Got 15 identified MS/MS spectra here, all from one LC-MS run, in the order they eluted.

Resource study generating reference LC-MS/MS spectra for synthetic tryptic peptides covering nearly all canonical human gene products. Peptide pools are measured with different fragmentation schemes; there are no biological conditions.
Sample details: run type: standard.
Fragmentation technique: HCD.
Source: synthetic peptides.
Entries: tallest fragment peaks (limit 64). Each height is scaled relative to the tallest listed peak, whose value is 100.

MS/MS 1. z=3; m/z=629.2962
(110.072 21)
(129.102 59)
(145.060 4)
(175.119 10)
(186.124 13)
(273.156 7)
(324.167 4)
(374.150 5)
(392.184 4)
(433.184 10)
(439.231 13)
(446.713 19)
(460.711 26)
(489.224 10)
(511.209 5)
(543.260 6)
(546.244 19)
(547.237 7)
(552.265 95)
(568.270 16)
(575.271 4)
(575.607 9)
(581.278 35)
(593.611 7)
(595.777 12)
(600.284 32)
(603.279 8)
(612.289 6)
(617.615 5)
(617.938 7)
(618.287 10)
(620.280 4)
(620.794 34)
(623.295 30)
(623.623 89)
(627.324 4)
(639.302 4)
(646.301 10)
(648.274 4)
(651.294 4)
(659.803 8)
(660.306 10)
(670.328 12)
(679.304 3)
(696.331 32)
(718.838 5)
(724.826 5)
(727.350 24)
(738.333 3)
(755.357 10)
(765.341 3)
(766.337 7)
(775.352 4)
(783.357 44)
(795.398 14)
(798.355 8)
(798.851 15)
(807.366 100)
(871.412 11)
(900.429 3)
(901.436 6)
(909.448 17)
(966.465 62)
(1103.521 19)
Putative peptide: SGKC[Carbamidomethyl]NVHHGNVQETYR (high)
Modified residues: carbamidomethylation on C4
Neutral mass: 1884.867 Da
Peak labels:
mz,ion
175.119,y1
439.231,y3
568.270,y4
696.331,y5
795.398,y6
909.448,y7
966.465,y8
1103.521,y9
552.265,y9(2+)
620.794,y10(2+)
670.328,y11(2+)
727.350,y12(2+)
807.366,y13(2+)
871.412,y14(2+)
581.278,y14(3+)
600.284,y15(3+)
145.060,b2
273.156,b3
433.184,b4
646.301,b6
783.357,b7
392.184,b7(2+)
460.711,b8(2+)
489.224,b9(2+)
546.244,b10(2+)
595.777,b11(2+)
659.803,b12(2+)
679.304,y5-NH3
446.713,y7-NH3(2+)
543.260,y9-H2O(2+)
718.838,y12-NH3(2+)
798.355,y13-H2O(2+)
798.851,y13-NH3(2+)
765.341,b7-H2O
766.337,b7-NH3
651.294,b12-NH3(2+)
755.357,a7
623.295,p-H2O(3+)
623.623,p-NH3(3+)
186.124,int(GK)
374.150,int(C[Carbamidomethyl]NV)
511.209,int(C[Carbamidomethyl]NVH)
110.072,imm. H
660.306,b12(2+) M+1

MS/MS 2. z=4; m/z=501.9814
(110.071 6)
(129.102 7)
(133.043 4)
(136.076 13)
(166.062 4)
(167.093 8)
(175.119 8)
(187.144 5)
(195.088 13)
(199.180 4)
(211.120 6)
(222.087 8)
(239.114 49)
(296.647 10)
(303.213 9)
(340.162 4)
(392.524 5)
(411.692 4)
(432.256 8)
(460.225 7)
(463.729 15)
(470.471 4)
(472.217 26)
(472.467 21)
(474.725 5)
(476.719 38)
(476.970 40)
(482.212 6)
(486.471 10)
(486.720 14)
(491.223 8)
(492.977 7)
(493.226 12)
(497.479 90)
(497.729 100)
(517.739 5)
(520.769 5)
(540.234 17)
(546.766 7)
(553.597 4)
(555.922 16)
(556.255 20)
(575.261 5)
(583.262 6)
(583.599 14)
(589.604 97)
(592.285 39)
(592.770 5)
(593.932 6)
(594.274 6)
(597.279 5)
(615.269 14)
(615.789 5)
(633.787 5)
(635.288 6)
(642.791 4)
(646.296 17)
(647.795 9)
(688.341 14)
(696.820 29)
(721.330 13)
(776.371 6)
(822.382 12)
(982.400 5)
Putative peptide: THTGERPFPC[Carbamidomethyl]TEC[Carbamidomethyl]EKR (high)
Modified residues: carbamidomethylation on C10 and carbamidomethylation on C13
Neutral mass: 2003.896 Da
Peak labels:
mz,ion
175.119,y1
303.213,y2
432.256,y3
592.285,y4
296.647,y4(2+)
721.330,y5
822.382,y6
411.692,y6(2+)
982.400,y7
540.234,y8(2+)
555.922,y13(3+)
589.604,y14(3+)
635.288,y15(3+)
476.719,y15(4+)
239.114,b2
340.162,b3
463.729,b8(2+)
642.791,b11(2+)
575.261,y4-NH3
583.262,b10-H2O(2+)
633.787,b11-H2O(2+)
211.120,a2
497.479,p-H2O(4+)
497.729,p-NH3(4+)
110.071,imm. H
133.043,imm. C(cam)
476.970,y15(4+) M+1
556.255,y13(3+) M+1

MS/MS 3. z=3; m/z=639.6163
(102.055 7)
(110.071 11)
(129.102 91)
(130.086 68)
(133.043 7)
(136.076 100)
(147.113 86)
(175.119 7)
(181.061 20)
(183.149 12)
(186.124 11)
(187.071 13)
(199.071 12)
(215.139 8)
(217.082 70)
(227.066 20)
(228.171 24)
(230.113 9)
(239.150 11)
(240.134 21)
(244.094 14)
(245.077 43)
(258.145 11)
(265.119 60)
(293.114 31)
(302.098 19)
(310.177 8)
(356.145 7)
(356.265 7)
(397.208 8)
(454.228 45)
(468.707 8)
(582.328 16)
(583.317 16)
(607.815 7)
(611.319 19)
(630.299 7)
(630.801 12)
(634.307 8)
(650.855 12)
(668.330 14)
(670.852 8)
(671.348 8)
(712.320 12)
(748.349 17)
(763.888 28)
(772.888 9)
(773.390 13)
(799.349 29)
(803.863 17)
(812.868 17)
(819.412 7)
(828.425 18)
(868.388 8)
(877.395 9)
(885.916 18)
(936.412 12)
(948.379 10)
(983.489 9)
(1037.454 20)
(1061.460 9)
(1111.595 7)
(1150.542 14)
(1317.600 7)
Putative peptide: YEEC[Carbamidomethyl]GKITHSGEESYK (high)
Modified residues: carbamidomethylation on C4
Neutral mass: 1915.827 Da
Peak labels:
mz,ion
147.113,y1
310.177,y2
397.208,y3
712.320,y6
799.349,y7
936.412,y8
468.707,y8(2+)
1037.454,y9
1150.542,y10
668.330,y12(2+)
748.349,y13(2+)
812.868,y14(2+)
877.395,y15(2+)
293.114,b2
129.102,y1-H2O
130.086,y1-NH3
803.863,y14-H2O(2+)
868.388,y15-H2O(2+)
265.119,a2
186.124,int(GK)
187.071,int(GE)
199.071,int(ES-H2O)
215.139,int(IT)
217.082,int(ES)
102.055,imm. E
110.071,imm. H
133.043,imm. C(cam)
136.076,imm. Y

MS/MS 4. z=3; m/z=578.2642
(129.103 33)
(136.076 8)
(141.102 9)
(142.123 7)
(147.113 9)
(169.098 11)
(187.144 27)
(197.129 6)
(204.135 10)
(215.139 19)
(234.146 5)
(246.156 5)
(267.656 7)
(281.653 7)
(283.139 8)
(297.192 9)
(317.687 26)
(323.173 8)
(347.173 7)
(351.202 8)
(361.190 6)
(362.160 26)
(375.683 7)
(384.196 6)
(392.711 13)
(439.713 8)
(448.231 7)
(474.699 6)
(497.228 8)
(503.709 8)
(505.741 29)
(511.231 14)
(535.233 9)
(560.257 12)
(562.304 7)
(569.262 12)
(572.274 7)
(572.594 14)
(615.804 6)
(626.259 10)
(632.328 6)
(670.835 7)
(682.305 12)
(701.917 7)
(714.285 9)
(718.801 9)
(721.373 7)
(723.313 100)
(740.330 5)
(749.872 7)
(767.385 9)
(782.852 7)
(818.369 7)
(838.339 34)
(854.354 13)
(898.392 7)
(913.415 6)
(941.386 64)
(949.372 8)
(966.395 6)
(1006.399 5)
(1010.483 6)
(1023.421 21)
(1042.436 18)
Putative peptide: PAKPANMGQDPDC[Carbamidomethyl]FGK (high)
Modified residues: carbamidomethylation on C13
Neutral mass: 1731.771 Da
Peak labels:
mz,ion
147.113,y1
204.135,y2
351.202,y3
511.231,y4
626.259,y5
723.313,y6
362.160,y6(2+)
838.339,y7
966.395,y8
1023.421,y9
718.801,y13(2+)
782.852,y14(2+)
818.369,y15(2+)
169.098,b2
297.192,b3
767.385,b8
384.196,b8(2+)
448.231,b9(2+)
1010.483,b10
505.741,b10(2+)
129.103,y1-H2O
949.372,y8-NH3
474.699,y8-H2O(2+)
1006.399,y9-NH3
562.304,b6-NH3
281.653,b6-NH3(2+)
347.173,b7-NH3(2+)
375.683,b8-NH3(2+)
439.713,b9-NH3(2+)
497.228,b10-NH3(2+)
141.102,a2
572.594,p-NH3(3+)
283.139,int(PAN)

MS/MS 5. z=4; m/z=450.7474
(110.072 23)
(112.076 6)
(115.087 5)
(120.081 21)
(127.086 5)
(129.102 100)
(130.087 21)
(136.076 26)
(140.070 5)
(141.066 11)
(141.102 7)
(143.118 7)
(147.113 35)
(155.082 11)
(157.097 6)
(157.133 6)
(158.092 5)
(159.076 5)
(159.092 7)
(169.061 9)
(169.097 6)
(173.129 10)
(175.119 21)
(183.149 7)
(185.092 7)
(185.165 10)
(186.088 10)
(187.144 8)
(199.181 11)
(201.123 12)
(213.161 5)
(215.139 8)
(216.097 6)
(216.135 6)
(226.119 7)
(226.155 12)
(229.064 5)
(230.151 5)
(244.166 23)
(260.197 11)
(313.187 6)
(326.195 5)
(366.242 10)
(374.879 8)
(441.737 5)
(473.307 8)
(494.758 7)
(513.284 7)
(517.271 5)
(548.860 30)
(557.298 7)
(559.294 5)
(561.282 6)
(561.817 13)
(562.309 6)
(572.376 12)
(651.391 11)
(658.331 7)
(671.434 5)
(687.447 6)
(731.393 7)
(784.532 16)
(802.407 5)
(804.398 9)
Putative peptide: ANMNTGDPSKPKSVILK (fairly high)
Modified residues: none
Neutral mass: 1798.960 Da
Peak labels:
mz,ion
147.113,y1
260.197,y2
187.144,y3(2+)
784.532,y7
548.860,y10(2+)
366.242,y10(3+)
186.088,b2
129.102,y1-H2O
130.087,y1-NH3
169.061,b2-NH3
158.092,a2
313.187,int(PSK)

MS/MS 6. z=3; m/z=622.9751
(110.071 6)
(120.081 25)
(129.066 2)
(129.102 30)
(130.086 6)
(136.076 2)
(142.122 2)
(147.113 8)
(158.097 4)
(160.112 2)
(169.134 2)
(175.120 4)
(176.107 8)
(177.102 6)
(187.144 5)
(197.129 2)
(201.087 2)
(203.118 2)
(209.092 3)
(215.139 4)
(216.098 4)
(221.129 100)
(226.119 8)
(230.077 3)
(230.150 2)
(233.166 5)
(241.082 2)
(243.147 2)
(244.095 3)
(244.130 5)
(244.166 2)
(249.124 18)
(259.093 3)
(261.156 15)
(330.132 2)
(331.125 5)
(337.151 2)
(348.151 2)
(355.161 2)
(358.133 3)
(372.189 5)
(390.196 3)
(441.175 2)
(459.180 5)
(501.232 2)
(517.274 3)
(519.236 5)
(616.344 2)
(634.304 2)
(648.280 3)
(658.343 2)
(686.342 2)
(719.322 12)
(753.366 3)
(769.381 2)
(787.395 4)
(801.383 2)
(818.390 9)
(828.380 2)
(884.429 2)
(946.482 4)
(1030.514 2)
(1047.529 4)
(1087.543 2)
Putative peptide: TFLTNDQTKVAEEENK (high)
Modified residues: none
Neutral mass: 1865.903 Da
Peak labels:
mz,ion
147.113,y1
261.156,y2
390.196,y3
519.236,y4
648.280,y5
719.322,y6
818.390,y7
946.482,y8
1047.529,y9
753.366,y13(2+)
249.124,b2
129.102,y1-H2O
130.086,y1-NH3
243.147,y2-H2O
244.130,y2-NH3
372.189,y3-H2O
501.232,y4-H2O
1030.514,y9-NH3
801.383,y14-NH3(2+)
221.129,a2
187.144,int(LT-CO)
197.129,int(LT-H2O)
201.087,int(AE)
215.139,int(LT)
216.098,int(TN)
230.077,int(ND)
230.150,int(TK)
241.082,int(EE-H2O)
244.095,int(DQ)
259.093,int(EE)
330.132,int(AEE)
331.125,int(TND)
358.133,int(NDQ)
459.180,int(TNDQ)
120.081,imm. F

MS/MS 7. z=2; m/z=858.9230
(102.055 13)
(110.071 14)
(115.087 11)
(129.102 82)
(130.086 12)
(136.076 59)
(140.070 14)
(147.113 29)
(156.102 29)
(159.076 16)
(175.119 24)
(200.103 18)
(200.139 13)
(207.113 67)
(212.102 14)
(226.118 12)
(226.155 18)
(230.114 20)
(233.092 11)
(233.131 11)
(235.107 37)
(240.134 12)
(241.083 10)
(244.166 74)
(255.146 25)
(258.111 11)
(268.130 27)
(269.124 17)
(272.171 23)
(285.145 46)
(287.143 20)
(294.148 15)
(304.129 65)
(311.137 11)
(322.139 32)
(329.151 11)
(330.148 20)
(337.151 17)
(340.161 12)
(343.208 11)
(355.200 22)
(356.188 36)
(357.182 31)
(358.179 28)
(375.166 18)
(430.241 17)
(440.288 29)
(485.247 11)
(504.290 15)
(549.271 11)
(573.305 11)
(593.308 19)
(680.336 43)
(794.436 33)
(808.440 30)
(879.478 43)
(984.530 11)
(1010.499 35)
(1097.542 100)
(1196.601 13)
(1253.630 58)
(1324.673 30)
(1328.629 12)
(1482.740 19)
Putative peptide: AYSAAGVSMAKSYSAPR (high)
Modified residues: none
Neutral mass: 1715.831 Da
Peak labels:
mz,ion
175.119,y1
272.171,y2
343.208,y3
430.241,y4
593.308,y5
680.336,y6
808.440,y7
879.478,y8
1010.499,y9
1097.542,y10
549.271,y10(2+)
1196.601,y11
1253.630,y12
1324.673,y13
1482.740,y15
235.107,b2
322.139,b3
255.146,y2-NH3
304.129,b3-H2O
375.166,b4-H2O
207.113,a2
294.148,a3
159.076,int(SA)
200.103,int(AAG)
200.139,int(AK)
212.102,int(SAA-H2O)
230.114,int(SAA)
136.076,imm. Y

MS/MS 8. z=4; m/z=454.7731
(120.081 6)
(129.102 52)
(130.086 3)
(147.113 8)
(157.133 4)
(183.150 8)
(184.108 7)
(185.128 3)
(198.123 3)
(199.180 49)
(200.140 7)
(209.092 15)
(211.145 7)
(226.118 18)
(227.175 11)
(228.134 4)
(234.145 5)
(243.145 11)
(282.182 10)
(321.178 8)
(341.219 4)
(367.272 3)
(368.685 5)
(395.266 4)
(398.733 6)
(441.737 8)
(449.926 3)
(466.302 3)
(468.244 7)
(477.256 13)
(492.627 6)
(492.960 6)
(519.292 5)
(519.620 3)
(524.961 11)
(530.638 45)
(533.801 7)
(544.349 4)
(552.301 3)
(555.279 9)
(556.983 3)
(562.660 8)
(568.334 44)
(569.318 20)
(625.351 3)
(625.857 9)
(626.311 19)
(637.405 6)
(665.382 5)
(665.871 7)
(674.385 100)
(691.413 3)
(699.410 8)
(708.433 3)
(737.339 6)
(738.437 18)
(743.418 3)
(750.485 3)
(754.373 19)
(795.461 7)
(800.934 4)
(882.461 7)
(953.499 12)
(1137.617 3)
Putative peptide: IINKPLAIAKQASFSSK (high)
Modified residues: none
Neutral mass: 1815.063 Da
Peak labels:
mz,ion
147.113,y1
234.145,y2
321.178,y3
468.244,y4
555.279,y5
626.311,y6
754.373,y7
882.461,y8
441.737,y8(2+)
953.499,y9
477.256,y9(2+)
533.801,y10(2+)
1137.617,y11
569.318,y11(2+)
625.857,y12(2+)
674.385,y13(2+)
449.926,y13(3+)
738.437,y14(2+)
492.627,y14(3+)
795.461,y15(2+)
530.638,y15(3+)
568.334,y16(3+)
227.175,b2
341.219,b3
750.485,b7
129.102,y1-H2O
130.086,y1-NH3
737.339,y7-NH3
368.685,y7-H2O(2+)
665.382,y13-H2O(2+)
665.871,y13-NH3(2+)
199.180,a2
157.133,int(LA-CO)
183.150,int(PL-CO)
185.128,int(LA)
200.140,int(AK)
211.145,int(PL)
228.134,int(IN)
243.145,int(NK)
282.182,int(PLA)
395.266,int(PLAI)
466.302,int(PLAIA)
120.081,imm. F
492.960,y14(3+) M+1

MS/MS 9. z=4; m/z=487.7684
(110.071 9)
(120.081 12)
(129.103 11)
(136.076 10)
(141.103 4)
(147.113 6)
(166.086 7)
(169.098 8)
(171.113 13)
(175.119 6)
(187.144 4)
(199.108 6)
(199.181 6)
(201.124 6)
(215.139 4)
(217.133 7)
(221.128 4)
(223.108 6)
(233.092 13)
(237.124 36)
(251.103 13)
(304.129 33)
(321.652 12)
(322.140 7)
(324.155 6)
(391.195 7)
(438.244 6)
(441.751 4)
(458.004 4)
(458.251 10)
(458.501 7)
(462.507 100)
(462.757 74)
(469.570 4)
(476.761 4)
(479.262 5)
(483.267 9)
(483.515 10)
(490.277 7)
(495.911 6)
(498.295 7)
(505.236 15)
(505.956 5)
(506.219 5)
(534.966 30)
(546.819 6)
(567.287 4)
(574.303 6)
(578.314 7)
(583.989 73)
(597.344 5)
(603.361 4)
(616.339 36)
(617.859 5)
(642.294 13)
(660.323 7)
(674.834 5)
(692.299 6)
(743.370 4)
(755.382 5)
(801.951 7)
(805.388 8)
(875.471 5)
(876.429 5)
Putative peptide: TPFSLQRHLLIHNSER (high)
Modified residues: none
Neutral mass: 1947.044 Da
Peak labels:
mz,ion
175.119,y1
391.195,y3
505.236,y4
642.294,y5
321.652,y5(2+)
755.382,y6
505.956,y12(3+)
801.951,y13(2+)
534.966,y13(3+)
875.471,y14(2+)
583.989,y14(3+)
438.244,y14(4+)
616.339,y15(3+)
462.507,y15(4+)
199.108,b2
597.344,b10(2+)
171.113,a2
483.267,p-H2O(4+)
483.515,p-NH3(4+)
110.071,imm. H
120.081,imm. F
462.757,y15(4+) M+1

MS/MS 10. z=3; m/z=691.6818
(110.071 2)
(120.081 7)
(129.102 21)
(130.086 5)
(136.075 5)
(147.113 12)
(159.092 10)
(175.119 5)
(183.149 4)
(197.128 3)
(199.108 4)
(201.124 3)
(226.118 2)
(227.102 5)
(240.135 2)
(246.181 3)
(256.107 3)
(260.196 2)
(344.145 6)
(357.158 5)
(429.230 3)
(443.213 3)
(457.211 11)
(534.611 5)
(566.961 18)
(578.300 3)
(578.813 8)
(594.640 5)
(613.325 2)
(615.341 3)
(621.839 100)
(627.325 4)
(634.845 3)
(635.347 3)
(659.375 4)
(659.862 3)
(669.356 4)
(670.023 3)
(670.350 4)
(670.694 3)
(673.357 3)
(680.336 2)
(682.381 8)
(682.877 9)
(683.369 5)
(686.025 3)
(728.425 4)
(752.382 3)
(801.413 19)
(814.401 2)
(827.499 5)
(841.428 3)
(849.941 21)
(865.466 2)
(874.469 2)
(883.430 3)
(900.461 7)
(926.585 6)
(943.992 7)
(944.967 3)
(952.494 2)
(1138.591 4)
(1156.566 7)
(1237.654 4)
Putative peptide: WSTPPFDPRFPSQNQIR (fairly high)
Modified residues: none
Neutral mass: 2072.024 Da
Peak labels:
mz,ion
175.119,y1
621.839,y10(2+)
801.413,y13(2+)
849.941,y14(2+)
566.961,y14(3+)
900.461,y15(2+)
613.325,y10-NH3(2+)
670.350,y11-H2O(2+)
841.428,y14-NH3(2+)
256.107,b2-H2O
357.158,b3-H2O
199.108,int(TP)
457.211,int(PPFD)
120.081,imm. F
159.092,imm. W

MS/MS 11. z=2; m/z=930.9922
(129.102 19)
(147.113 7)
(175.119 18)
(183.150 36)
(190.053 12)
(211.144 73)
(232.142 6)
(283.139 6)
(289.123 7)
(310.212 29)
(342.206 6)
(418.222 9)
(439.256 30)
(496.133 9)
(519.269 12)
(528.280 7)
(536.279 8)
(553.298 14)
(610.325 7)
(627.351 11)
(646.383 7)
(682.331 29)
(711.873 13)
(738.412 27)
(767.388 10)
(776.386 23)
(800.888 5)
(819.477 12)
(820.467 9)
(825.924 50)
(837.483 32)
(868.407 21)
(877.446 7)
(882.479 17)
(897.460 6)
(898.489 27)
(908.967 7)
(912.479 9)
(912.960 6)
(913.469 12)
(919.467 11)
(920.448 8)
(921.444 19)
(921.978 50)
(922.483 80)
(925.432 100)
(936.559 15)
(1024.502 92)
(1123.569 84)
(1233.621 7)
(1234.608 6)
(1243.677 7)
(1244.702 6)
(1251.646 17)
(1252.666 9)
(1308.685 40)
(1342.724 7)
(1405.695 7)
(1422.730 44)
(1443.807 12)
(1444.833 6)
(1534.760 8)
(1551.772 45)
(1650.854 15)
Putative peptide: PLVENGKVVGWYTGWR (high)
Modified residues: none
Neutral mass: 1859.970 Da
Peak labels:
mz,ion
175.119,y1
418.222,y3
519.269,y4
682.331,y5
868.407,y6
925.432,y7
1024.502,y8
1123.569,y9
1308.685,y11
1422.730,y12
711.873,y12(2+)
1551.772,y13
776.386,y13(2+)
1650.854,y14
825.924,y14(2+)
211.144,b2
310.212,b3
439.256,b4
553.298,b5
610.325,b6
738.412,b7
837.483,b8
936.559,b9
1342.724,b12
1405.695,y12-NH3
1534.760,y13-NH3
767.388,y13-H2O(2+)
819.477,b8-H2O
183.150,a2
921.978,p-H2O(2+)
922.483,p-NH3(2+)

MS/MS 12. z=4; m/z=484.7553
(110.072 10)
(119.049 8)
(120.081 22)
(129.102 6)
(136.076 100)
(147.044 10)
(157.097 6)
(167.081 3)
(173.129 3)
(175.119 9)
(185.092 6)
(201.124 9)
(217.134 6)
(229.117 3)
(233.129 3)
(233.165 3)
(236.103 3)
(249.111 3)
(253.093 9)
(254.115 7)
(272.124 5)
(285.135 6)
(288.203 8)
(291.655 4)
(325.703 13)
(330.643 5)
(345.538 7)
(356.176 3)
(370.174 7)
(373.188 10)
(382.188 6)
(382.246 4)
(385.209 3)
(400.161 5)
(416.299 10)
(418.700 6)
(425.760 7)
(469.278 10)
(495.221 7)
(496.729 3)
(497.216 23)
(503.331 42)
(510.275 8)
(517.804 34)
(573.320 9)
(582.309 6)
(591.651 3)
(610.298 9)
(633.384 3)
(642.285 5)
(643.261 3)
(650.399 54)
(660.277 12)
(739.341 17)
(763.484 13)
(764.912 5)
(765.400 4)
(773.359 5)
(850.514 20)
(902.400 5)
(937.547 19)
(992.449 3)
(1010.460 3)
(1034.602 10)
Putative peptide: YPFHDIEPSSLFSKIR (high)
Modified residues: none
Neutral mass: 1934.992 Da
Peak labels:
mz,ion
175.119,y1
288.203,y2
416.299,y3
503.331,y4
650.399,y5
325.703,y5(2+)
763.484,y6
382.246,y6(2+)
850.514,y7
425.760,y7(2+)
937.547,y8
469.278,y8(2+)
1034.602,y9
517.804,y9(2+)
345.538,y9(3+)
764.912,y13(2+)
510.275,y13(3+)
591.651,y15(3+)
660.277,b5
330.643,b5(2+)
773.359,b6
902.400,b7
573.320,y10-H2O(2+)
233.129,a2
157.097,int(PS-CO)
167.081,int(PS-H2O)
173.129,int(SL-CO)
185.092,int(PS)
201.124,int(SL)
229.117,int(DI)
253.093,int(HD)
254.115,int(PSS-H2O)
272.124,int(PSS)
285.135,int(FH)
382.188,int(PFH)
385.209,int(PSSL)
400.161,int(FHD)
495.221,int(HDIE)
497.216,int(PFHD)
610.298,int(PFHDI)
739.341,int(PFHDIE)
110.072,imm. H
120.081,imm. F
136.076,imm. Y

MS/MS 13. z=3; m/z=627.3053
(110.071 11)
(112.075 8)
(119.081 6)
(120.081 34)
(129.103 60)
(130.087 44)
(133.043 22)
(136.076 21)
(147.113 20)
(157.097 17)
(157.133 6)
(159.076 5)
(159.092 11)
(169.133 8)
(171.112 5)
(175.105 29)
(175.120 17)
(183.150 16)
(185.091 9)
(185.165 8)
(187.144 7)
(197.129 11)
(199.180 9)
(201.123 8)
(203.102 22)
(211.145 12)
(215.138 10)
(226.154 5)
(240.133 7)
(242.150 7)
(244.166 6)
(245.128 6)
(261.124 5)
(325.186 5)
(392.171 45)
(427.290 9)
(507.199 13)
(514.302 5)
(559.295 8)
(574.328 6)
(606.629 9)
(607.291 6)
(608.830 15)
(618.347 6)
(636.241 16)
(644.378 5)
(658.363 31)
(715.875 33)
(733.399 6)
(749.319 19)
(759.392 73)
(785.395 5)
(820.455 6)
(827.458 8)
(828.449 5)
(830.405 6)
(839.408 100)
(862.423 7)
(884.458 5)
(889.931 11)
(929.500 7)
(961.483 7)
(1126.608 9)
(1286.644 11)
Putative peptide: TTC[Carbamidomethyl]SDVVRVLLEDGC[Carbamidomethyl]R (high)
Modified residues: carbamidomethylation on C3 and carbamidomethylation on C15
Neutral mass: 1878.894 Da
Peak labels:
mz,ion
175.120,y1
392.171,y3
507.199,y4
636.241,y5
749.319,y6
961.483,y8
559.295,y9(2+)
608.830,y10(2+)
658.363,y11(2+)
715.875,y12(2+)
759.392,y13(2+)
839.408,y14(2+)
889.931,y15(2+)
203.102,b2
830.405,y14-H2O(2+)
185.091,b2-H2O
175.105,a2
133.043,imm. C(cam)

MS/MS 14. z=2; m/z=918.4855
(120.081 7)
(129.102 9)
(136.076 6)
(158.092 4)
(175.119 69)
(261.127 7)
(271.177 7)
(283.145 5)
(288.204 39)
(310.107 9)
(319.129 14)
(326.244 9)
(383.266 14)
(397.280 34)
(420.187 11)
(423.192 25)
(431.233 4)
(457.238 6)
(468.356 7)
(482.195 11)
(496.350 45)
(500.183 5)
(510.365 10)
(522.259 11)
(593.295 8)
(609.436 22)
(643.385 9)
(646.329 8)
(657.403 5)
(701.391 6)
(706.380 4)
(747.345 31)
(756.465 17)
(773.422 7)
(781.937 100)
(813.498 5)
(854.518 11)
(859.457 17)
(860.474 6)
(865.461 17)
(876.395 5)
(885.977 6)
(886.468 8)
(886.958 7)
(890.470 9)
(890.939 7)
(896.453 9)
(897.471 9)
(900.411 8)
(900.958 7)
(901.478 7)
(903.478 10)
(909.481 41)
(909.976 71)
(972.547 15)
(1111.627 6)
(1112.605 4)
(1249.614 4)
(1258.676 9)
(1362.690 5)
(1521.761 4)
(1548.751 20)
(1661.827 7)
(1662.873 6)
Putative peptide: ASDSSLFRISANIGELR (high)
Modified residues: none
Neutral mass: 1834.956 Da
Peak labels:
mz,ion
175.119,y1
288.204,y2
701.391,y6
859.457,y8
972.547,y9
781.937,y14(2+)
1249.614,b12
1362.690,b13
1548.751,b15
1661.827,b16
158.092,y1-NH3
271.177,y2-NH3
457.238,y4-NH3
1111.627,y10-NH3
1258.676,y11-NH3
773.422,y14-NH3(2+)
909.481,p-H2O(2+)
909.976,p-NH3(2+)
120.081,imm. F

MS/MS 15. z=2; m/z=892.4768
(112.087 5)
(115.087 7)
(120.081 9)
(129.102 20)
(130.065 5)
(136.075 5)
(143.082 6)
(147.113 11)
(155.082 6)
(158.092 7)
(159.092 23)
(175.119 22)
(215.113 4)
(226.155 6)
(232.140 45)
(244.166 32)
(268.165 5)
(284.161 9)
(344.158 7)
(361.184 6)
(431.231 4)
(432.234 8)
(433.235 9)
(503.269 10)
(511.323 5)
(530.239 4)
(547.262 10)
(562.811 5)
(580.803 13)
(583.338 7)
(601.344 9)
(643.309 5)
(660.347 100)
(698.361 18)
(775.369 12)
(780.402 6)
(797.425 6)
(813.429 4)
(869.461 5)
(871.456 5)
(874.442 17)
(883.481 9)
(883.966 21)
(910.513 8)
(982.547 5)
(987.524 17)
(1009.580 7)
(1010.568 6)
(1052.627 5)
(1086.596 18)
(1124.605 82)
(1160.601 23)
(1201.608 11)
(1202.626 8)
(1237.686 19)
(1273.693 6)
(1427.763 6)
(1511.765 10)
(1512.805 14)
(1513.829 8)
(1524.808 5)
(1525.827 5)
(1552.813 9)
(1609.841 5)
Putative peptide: AALGGGRDVIVDLWEGR (high)
Modified residues: none
Neutral mass: 1782.939 Da
Peak labels:
mz,ion
175.119,y1
232.140,y2
361.184,y3
547.262,y4
660.347,y5
775.369,y6
874.442,y7
987.524,y8
1086.596,y9
1201.608,y10
143.082,b2
583.338,b7
698.361,b8
797.425,b9
910.513,b10
1009.580,b11
1124.605,b12
562.811,b12(2+)
1237.686,b13
1552.813,b15
1609.841,b16
158.092,y1-NH3
215.113,y2-NH3
344.158,y3-NH3
530.239,y4-NH3
1511.765,y14-NH3
780.402,b9-NH3
115.087,a2
883.481,p-H2O(2+)
883.966,p-NH3(2+)
112.087,imm. R-NH3
159.092,imm. W